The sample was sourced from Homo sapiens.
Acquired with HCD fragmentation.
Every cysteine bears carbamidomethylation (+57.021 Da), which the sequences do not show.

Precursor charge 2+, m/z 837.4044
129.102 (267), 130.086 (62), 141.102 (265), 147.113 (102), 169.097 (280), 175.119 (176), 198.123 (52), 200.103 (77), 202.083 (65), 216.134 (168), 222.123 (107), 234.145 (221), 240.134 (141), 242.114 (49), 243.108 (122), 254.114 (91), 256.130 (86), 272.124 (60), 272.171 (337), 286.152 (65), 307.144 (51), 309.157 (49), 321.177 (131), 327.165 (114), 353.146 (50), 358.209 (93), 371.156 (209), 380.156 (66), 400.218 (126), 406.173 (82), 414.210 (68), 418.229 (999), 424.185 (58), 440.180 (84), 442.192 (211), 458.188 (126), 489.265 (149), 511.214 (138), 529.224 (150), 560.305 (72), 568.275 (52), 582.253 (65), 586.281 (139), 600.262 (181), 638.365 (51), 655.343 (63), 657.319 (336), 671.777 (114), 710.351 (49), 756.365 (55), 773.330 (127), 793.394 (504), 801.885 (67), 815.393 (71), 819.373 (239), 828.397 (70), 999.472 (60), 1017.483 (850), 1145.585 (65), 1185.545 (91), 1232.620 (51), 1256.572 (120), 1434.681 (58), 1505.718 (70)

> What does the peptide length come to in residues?
The peptide has 18 residues.

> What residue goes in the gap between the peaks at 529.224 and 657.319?
The residue mass of lysine (K) is 128.095, which matches the gap of 128.095.

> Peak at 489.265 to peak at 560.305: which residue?
The residue matching the gap of 71.040 is alanine (A), residue mass 71.037.

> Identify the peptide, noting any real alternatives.
APASDSKPGSSEAAPSSK
How sure: 99%

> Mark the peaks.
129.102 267 y1-18
130.086 62 y1-17
141.102 265 a2
147.113 102 y1
169.097 280 b2
175.119 176 unknown
198.123 52 unknown
200.103 77 unknown
202.083 65 unknown
216.134 168 y2-18
222.123 107 b3-18
234.145 221 y2
240.134 141 b3
242.114 49 internal PGS
243.108 122 unknown
254.114 91 internal EAA-18
256.130 86 internal PAS
272.124 60 internal EAA
272.171 337 unknown
286.152 65 unknown
307.144 51 unknown
309.157 49 b4-18
321.177 131 y3
327.165 114 b4
353.146 50 unknown
358.209 93 unknown
371.156 209 internal PASD
380.156 66 unknown
400.218 126 y4-18
406.173 82 unknown
414.210 68 unknown
418.229 999 y4
424.185 58 b5-18
440.180 84 unknown
442.192 211 b5
458.188 126 internal PASDS
489.265 149 y5
511.214 138 b6-18
529.224 150 b6
560.305 72 y6
568.275 52 unknown
582.253 65 unknown
586.281 139 internal PASDSK
600.262 181 unknown
638.365 51 unknown
655.343 63 unknown
657.319 336 b7
671.777 114 unknown
710.351 49 unknown
756.365 55 unknown
773.330 127 unknown
793.394 504 b9-18
801.885 67 y17^2
815.393 71 unknown
819.373 239 unknown
828.397 70 prec-18^2
999.472 60 y11-18
1017.483 850 y11
1145.585 65 y12
1185.545 91 b13
1232.620 51 y13
1256.572 120 b14
1434.681 58 y15
1505.718 70 y16

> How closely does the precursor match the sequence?
A theoretical m/z of 837.4025 puts the error at +2.3 ppm.

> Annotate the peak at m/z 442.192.
At m/z 442.192: b5, corresponding to the first 5 residues (APASD), charge 1+.

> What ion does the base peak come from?
For m/z 418.229, the assignment is y4: the last 4 residues (PSSK), charge 1+.

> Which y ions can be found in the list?
y1, y2, y3, y4, y5, y6, y11, y12, y13, y15, y16 and y17.